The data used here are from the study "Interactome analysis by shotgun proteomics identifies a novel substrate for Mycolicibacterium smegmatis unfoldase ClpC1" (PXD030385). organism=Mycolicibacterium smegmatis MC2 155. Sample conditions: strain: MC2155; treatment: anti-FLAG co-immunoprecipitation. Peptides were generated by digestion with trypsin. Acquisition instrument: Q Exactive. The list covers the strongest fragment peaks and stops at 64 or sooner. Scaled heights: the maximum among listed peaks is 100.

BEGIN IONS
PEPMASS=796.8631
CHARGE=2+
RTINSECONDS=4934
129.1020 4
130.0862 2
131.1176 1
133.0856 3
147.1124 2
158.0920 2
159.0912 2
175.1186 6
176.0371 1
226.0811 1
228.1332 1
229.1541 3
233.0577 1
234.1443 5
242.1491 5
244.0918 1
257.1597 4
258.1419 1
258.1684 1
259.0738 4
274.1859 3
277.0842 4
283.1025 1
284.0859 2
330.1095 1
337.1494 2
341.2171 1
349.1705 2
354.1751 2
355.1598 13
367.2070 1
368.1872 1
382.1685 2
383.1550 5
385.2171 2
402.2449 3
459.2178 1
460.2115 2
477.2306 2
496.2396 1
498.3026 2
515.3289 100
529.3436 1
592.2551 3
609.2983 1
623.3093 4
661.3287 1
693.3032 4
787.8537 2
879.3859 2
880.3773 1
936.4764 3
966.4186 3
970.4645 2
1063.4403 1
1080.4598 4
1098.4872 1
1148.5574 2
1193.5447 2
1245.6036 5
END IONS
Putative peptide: (fo)-M(ox)TAPPDLREFDEK
How sure: 40%
Other possibilities: other 60%
Measured neutral mass: 1591.712 Da
Fragment annotation: 129.10 y1-H2O+, 130.09 y1-NH3+, 147.11 y1+, 176.04 b1+, 258.14 y2-H2O+, 259.07 b2-H2O+, 277.08 b2+, 330.11 b3-H2O+, 623.31 y10++, 787.85 precursor-H2O++, 936.48 y7+, 1148.56 y9+, 1245.60 y10+